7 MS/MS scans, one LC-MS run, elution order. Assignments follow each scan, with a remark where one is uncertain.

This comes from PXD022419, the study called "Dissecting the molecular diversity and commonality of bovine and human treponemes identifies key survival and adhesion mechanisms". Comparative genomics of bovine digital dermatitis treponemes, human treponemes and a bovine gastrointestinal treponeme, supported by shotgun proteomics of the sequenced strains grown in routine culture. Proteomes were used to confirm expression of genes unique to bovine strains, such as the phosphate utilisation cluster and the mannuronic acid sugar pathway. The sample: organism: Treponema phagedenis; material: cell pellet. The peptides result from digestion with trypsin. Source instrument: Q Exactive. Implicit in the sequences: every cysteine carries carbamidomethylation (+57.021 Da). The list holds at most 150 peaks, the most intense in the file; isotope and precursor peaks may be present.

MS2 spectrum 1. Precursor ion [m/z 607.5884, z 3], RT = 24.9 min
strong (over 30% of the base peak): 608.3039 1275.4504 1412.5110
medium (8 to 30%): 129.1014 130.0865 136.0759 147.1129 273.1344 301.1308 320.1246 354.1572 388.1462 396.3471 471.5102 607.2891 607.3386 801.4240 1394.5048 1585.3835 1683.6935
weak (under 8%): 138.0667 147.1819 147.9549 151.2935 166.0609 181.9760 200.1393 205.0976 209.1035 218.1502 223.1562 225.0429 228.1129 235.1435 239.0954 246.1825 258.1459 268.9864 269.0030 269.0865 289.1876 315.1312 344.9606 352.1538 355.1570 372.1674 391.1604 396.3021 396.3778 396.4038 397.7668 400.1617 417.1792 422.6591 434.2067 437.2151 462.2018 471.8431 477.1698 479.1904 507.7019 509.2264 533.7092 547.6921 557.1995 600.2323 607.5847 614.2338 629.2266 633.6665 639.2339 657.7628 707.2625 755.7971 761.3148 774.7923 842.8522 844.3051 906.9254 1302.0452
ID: HYAHIDCPGHADYVK and a calcium ion in place of two protons (+37.947 Da), position not fixed by the fragments, 90%
Peak annotations: 129.1014 [y1-H2O]; 130.0865 [y1-NH3]; 136.0759 [Imm-Y]; 147.1129 [y1]; 209.1035 [AH internal]; 246.1825 [y2]; 273.1344 [a2]; 301.1308 [b2]; 354.1572 [b3-H2O]; 355.1570 [b3-H2O 13C]; 372.1674 [b3]; 388.1462 [b6++]; 509.2264 [b4]; 600.2323 [y10++]; 607.5847 [precursor+++]; 1394.5048 [b12-H2O]; 1412.5110 [b12]; 1683.6935 [y14]

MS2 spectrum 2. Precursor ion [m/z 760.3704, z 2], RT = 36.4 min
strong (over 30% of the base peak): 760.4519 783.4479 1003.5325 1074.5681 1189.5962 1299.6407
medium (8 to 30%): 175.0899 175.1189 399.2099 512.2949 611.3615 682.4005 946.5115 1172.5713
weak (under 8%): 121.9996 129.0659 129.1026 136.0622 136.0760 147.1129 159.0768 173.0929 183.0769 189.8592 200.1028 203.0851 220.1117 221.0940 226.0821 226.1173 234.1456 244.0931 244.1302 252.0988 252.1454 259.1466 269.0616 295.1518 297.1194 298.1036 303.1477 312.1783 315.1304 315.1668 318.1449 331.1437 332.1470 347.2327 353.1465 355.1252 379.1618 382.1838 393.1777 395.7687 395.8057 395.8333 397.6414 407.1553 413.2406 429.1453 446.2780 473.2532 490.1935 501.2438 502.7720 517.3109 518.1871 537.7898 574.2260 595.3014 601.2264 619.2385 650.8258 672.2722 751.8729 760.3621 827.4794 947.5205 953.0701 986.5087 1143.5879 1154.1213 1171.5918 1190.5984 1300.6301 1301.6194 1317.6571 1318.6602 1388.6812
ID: MAQN(deam)AGYTAVISHR, 99%
Precursor mass error: +0.9 ppm
Peak annotations: 129.0659 [AG internal]; 136.0760 [Imm-Y]; 173.0929 [TA internal]; 175.0899 [a2]; 175.1189 [y1]; 200.1028 [AQ internal]; 203.0851 [b2]; 221.0940 [GY internal]; 244.0931 [QN(deam) internal]; 295.1518 [y2-NH3]; 303.1477 [a3]; 312.1783 [y2]; 315.1304 [AQN(deam) internal]; 331.1437 [b3]; 332.1470 [b3 13C]; 382.1838 [y3-NH3]; 393.1777 [AGYT internal]; 399.2099 [y3]; 407.1553 [N(deam)AGY internal]; 429.1453 [b4-NH3]; 512.2949 [y4]; 537.7898 [y10++]; 574.2260 [b6]; 595.3014 [y11++]; 611.3615 [y5]; 682.4005 [y6]; 783.4479 [y7]; 946.5115 [y8]; 947.5205 [y8 13C]; 986.5087 [y9-NH3]; 1003.5325 [y9]; 1074.5681 [y10]; 1171.5918 [y11-H2O]; 1172.5713 [y11-NH3]; 1189.5962 [y11]; 1190.5984 [y11 13C]; 1299.6407 [y12-H2O]; 1317.6571 [y12]; 1318.6602 [y12 13C]; 1388.6812 [y13]

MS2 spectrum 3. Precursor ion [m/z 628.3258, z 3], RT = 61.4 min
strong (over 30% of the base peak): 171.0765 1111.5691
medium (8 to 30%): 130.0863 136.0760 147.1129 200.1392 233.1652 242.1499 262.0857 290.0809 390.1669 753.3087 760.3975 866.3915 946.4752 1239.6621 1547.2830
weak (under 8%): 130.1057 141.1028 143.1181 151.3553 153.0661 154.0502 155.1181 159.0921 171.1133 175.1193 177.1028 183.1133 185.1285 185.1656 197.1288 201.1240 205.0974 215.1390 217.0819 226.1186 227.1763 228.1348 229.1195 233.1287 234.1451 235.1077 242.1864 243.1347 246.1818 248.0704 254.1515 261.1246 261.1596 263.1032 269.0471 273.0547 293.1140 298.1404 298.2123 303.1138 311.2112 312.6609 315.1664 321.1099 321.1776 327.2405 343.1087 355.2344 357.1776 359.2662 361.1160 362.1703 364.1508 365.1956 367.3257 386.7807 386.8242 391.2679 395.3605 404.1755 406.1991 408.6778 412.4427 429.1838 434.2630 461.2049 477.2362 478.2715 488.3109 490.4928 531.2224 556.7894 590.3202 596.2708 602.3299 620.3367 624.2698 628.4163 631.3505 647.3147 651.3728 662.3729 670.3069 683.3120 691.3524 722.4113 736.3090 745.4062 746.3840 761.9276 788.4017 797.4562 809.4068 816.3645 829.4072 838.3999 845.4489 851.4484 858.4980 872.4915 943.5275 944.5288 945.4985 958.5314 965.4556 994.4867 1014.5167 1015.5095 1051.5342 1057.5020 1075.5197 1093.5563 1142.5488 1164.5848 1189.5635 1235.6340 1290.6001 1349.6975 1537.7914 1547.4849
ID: (carb)-DMAGLLKPYEAYELVK, 85%
Precursor mass error: +0.5 ppm
Protein: Oxaloacetate decarboxylase alpha chain (oadA, A0A0B7GW12)
Peak annotations: 130.0863 [y1-NH3]; 136.0760 [Imm-Y]; 147.1129 [y1]; 242.1499 [AGL internal]; 246.1818 [y2]; 262.0857 [a2]; 290.0809 [b2]; 343.1087 [b3-H2O]; 355.2344 [AGLL internal]; 359.2662 [y3]; 361.1160 [b3]; 364.1508 [YEA internal]; 390.1669 [PYE internal]; 406.1991 [YEL internal]; 461.2049 [PYEA internal]; 477.2362 [AYEL internal]; 488.3109 [y4]; 531.2224 [b5]; 620.3367 [y10++]; 624.2698 [PYEAY internal]; 651.3728 [y5]; 722.4113 [y6]; 753.3087 [PYEAYE internal]; 761.9276 [y13++]; 797.4562 [y14++]; 851.4484 [y7]; 1014.5167 [y8]; 1093.5563 [y9-H2O]; 1111.5691 [y9]; 1239.6621 [y10]

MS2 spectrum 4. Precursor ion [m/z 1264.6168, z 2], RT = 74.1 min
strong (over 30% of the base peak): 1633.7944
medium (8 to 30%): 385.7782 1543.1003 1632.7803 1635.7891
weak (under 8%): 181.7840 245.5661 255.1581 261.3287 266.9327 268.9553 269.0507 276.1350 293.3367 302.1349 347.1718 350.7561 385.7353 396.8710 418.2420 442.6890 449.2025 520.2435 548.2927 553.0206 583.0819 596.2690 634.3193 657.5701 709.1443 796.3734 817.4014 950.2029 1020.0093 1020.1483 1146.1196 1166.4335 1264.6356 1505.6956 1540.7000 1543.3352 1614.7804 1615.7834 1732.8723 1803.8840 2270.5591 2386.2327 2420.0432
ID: SDVFFQAVPPSIMSALSDTDRDK as its M+2 isotope, 90%
Peak annotations: 302.1349 [b3]; 418.2420 [y3]; 449.2025 [b4]; 596.2690 [b5]; 634.3193 [y5]; 1614.7804 [y15-H2O]; 1615.7834 [y15-H2O 13C]; 1632.7803 [y15]; 1633.7944 [y15 13C]

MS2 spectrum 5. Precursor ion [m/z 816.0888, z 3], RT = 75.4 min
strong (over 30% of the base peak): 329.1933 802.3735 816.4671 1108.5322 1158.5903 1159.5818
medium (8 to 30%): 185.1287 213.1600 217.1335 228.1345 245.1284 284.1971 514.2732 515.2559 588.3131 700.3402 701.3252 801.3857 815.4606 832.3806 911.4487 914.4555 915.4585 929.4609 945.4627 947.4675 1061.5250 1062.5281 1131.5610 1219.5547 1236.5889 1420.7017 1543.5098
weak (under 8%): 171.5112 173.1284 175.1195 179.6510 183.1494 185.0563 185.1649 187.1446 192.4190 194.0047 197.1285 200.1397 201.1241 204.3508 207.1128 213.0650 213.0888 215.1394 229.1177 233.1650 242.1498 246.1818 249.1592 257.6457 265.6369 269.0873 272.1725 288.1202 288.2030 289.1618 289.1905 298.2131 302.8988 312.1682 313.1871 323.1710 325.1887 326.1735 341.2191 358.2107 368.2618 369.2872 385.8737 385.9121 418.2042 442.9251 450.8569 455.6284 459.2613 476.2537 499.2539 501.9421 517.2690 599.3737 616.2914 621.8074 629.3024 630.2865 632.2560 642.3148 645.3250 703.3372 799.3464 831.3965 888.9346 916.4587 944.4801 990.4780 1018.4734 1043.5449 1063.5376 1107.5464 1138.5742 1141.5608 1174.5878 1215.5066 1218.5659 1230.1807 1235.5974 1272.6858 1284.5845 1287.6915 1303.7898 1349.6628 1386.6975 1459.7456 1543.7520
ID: IALSSSASTEINLPFITADAN(deam)GPR, 60%; or IALSSSASTEIN(deam)LPFITADANGPR, 20%; or IALSSSASTEINLPFITADANGPR as its M+1 isotope, 5%
Protein: Chaperone protein DnaK (dnaK, A0A0B7GVT9)
Peak annotations under the best match: 173.1284 [LS-CO internal]; 175.1195 [y1]; 185.1287 [b2]; 187.1446 [IT-CO internal]; 197.1285 [IT-H2O internal]; 200.1397 [IN-CO internal]; 201.1241 [LS internal]; 215.1394 [IT internal]; 217.1335 [PF-CO internal]; 228.1345 [IN internal]; 245.1284 [PF internal]; 272.1725 [y2]; 288.1202 [TAD internal]; 298.2131 [b3]; 312.1682 [y3-NH3]; 325.1887 [NLP internal]; 329.1933 [y3]; 341.2191 [INL internal]; 358.2107 [LPF internal]; 459.2613 [PFIT internal]; 515.2559 [y5]; 630.2865 [y6]; 645.3250 [PFITAD internal]; 701.3252 [y7]; 802.3735 [y8]; 929.4609 [b10-H2O]; 944.4801 [y18++]; 947.4675 [b10]; 1131.5610 [y22++]; 1141.5608 [y11-H2O]; 1158.5903 [y23-NH3++]; 1159.5818 [y11]; 1174.5878 [b12]; 1272.6858 [y12]; 1287.6915 [b13]; 1386.6975 [y13]

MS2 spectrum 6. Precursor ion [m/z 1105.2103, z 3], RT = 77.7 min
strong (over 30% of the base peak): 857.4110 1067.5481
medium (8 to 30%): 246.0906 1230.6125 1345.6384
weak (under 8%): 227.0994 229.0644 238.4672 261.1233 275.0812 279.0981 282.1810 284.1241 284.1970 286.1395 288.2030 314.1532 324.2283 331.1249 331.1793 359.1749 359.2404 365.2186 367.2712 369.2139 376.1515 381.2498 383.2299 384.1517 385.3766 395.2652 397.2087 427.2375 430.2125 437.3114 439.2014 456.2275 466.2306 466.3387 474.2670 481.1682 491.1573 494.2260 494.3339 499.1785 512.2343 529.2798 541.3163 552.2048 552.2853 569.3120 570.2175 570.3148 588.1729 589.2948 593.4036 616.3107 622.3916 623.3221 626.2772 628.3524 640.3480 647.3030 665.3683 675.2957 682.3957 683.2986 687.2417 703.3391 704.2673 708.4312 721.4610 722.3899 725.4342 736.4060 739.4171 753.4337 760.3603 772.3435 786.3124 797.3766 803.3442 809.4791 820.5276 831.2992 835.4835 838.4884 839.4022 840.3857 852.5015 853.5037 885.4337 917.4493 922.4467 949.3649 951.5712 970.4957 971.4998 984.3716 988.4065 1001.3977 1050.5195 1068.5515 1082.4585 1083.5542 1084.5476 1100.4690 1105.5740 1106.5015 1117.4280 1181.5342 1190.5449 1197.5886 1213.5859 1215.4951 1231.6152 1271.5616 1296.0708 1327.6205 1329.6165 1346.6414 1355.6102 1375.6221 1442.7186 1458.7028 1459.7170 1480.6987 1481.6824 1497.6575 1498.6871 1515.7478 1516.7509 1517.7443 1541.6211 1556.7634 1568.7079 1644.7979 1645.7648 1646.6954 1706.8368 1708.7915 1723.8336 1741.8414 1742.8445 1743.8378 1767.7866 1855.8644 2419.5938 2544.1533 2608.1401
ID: MNIPIIAVVDTNCNP(ox)EGIDYPIPGNDDAIR as its M+1 isotope, 90%
Protein: Small ribosomal subunit protein uS2 (rpsB, A0A0B7GX46)
Peak annotations: 229.0644 [b2-NH3]; 246.0906 [b2]; 261.1233 [YP internal]; 275.0812 [NC internal]; 279.0981 [DY internal]; 284.1970 [IAV internal]; 286.1395 [GID internal]; 288.2030 [y2]; 324.2283 [IPI internal]; 331.1249 [DTN internal]; 331.1793 [a3]; 359.1749 [b3]; 359.2404 [y3]; 365.2186 [PIPG internal]; 376.1515 [DYP internal]; 384.1517 [PGND internal]; 395.2652 [PIIA internal]; 437.3114 [IPII internal]; 439.2014 [b4-NH3]; 456.2275 [b4]; 474.2670 [y4]; 491.1573 [DTNC internal]; 494.3339 [PIIAV internal]; 499.1785 [PGNDD internal]; 541.3163 [a5]; 552.2853 [b5-NH3]; 569.3120 [b5]; 570.2175 [PGNDDA internal]; 570.3148 [b5 13C]; 589.2948 [y5]; 593.4036 [PIIAVV internal]; 665.3683 [b6-NH3]; 682.3957 [b6]; 703.3391 [y6]; 725.4342 [a7]; 736.4060 [b7-NH3]; 753.4337 [b7]; 760.3603 [y7]; 839.4022 [y8-H2O]; 840.3857 [y8-NH3]; 852.5015 [b8]; 853.5037 [b8 13C]; 857.4110 [y8]; 951.5712 [b9]; 970.4957 [y9]; 971.4998 [y9 13C]; 1050.5195 [y10-NH3]; 1067.5481 [y10]; 1068.5515 [y10 13C]; 1213.5859 [y11-NH3]; 1230.6125 [y11]; 1231.6152 [y11 13C]; 1327.6205 [y12-H2O]; 1345.6384 [y12]; 1346.6414 [y12 13C]; 1515.7478 [y14]; 1516.7509 [y14 13C]; 1517.7443 [y14 13C2]; 1644.7979 [y15]

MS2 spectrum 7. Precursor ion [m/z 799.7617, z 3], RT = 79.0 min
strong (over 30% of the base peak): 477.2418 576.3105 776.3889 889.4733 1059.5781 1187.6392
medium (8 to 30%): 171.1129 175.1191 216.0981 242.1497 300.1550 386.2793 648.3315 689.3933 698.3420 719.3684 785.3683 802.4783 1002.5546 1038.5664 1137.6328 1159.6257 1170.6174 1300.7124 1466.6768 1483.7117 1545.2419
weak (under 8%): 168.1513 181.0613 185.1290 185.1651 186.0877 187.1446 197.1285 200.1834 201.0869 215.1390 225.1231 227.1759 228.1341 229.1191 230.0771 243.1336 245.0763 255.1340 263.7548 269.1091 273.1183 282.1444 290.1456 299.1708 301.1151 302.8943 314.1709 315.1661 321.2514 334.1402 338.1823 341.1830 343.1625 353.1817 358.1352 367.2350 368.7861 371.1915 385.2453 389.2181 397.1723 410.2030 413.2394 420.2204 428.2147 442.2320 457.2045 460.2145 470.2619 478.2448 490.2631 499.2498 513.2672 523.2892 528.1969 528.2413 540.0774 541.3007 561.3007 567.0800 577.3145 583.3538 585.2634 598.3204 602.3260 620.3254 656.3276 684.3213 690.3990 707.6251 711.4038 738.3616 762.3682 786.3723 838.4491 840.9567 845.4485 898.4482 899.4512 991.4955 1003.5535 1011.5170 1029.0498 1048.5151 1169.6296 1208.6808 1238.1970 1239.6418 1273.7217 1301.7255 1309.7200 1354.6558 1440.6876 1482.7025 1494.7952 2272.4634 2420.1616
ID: (carb)-ALNDAGISPDKIDEILLVGGSTR, 85%
Precursor mass error: +3.6 ppm
Protein: Chaperone protein DnaK (dnaK, A0A0B7GVT9)
Peak annotations: 175.1191 [y1]; 228.1341 [b2]; 242.1497 [AGI internal]; 301.1151 [NDA internal]; 341.1830 [PDK internal]; 343.1625 [LND internal]; 358.1352 [NDAG internal]; 420.2204 [y4]; 428.2147 [SPDK internal]; 457.2045 [b4]; 460.2145 [y5-NH3]; 477.2418 [y5]; 478.2448 [y5 13C]; 528.2413 [b5]; 576.3105 [y6]; 577.3145 [y6 13C]; 585.2634 [b6]; 689.3933 [y7]; 690.3990 [y7 13C]; 698.3420 [b7]; 802.4783 [y8]; 1159.6257 [y11]; 1482.7025 [b14]